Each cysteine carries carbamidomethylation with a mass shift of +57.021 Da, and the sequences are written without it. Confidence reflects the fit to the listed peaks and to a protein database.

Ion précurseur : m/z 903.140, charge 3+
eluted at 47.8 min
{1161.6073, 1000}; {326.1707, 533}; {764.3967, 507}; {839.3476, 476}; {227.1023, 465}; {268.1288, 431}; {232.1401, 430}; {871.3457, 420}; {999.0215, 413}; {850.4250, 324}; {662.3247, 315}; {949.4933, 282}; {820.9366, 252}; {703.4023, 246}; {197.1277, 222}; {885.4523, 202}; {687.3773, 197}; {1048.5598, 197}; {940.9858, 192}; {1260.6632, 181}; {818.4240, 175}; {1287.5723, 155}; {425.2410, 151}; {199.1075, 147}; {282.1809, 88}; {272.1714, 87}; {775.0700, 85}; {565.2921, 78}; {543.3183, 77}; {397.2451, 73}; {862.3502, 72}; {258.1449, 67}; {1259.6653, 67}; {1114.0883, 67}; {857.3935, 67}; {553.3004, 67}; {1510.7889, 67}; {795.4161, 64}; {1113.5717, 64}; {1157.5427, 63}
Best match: STPVPEVVQELPLTSPVDDFRQPR picked at isotope +1
Confidence: 90%
Modified residues: none | Elemental formula: C120H192N32O39 | Calculated mass: 2705.4024 Da | Protein match: Occludin (OCLN, Q16625) | Position in protein: 344-367 | Species: Homo sapiens | Observed mass: 2706.398 Da (M+1 peak)
Annotation: 197.1277: int PV; 199.1075: int TP; 227.1023: int PE; 258.1449: a3; 268.1288: b3-H2O; 272.1714: y2; 326.1707: int VPE; 425.2410: int VPEV; 553.3004: int PEVVQ; 565.2921: y9(2+); 703.4023: y5; 764.3967: y13(2+); 818.4240: y6; 820.9366: y14(2+); 885.4523: y15(2+); 940.9858: y16-NH3(2+); 949.4933: y16(2+); 999.0215: y17(2+); 1048.5598: y18(2+); 1161.6073: y20(2+); 1259.6653: y22(2+)

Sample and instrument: Taxon: Homo sapiens. Sample details: material: lung tissue; clinical group: adjacent non-tumor lung; method: label-free LC-MS/MS, Q Exactive, basic reversed-phase fractionation; fraction: bRPLC fraction 11. Cleaved with trypsin. Peptide fragmentation: HCD.